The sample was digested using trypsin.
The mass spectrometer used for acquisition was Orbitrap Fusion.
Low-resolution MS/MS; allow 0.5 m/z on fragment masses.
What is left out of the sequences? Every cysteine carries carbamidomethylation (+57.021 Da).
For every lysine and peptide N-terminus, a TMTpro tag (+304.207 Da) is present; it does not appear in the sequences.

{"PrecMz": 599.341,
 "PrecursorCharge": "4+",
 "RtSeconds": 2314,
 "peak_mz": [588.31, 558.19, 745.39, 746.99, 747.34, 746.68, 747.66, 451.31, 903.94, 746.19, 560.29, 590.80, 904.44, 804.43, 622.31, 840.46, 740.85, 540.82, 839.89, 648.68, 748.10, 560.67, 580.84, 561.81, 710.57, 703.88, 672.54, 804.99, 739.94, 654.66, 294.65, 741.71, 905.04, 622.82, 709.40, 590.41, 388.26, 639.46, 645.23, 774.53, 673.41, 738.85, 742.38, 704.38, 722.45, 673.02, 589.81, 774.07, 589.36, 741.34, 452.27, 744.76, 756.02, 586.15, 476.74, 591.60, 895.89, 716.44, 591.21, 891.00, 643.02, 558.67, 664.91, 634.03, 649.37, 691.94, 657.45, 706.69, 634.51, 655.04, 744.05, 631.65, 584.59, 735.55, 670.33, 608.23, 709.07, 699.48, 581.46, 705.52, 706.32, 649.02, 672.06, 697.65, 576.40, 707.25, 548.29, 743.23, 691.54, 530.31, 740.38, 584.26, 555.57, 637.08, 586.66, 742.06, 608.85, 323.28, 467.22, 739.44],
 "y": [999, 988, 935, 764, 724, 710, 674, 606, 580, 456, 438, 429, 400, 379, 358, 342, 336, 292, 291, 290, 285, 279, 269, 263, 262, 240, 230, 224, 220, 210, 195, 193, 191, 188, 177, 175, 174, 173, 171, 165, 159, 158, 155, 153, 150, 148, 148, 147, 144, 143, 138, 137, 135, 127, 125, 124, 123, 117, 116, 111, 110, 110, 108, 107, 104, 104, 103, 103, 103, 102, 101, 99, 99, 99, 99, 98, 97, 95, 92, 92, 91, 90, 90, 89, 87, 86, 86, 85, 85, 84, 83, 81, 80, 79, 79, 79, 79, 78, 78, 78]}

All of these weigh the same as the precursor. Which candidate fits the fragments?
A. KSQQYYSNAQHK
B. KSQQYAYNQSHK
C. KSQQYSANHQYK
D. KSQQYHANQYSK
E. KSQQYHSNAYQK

Result: A, KSQQYYSNAQHK. A count of matched b and y ions gives 15 for A, 11 for B, 9 for C, 7 for D and 8 for E.

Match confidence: 99%
Ion assignments: 451.31 [y1]; 452.27 [y1 iso1]; 576.40 [y7^2+]; 588.31 [y2]; 589.36 [y2 iso1]; 622.31 [b5^2+]; 703.88 [b6^2+]; 716.44 [y3]; 747.34 [b7^2+]; 804.43 [b8^2+]; 903.94 [b10^2+]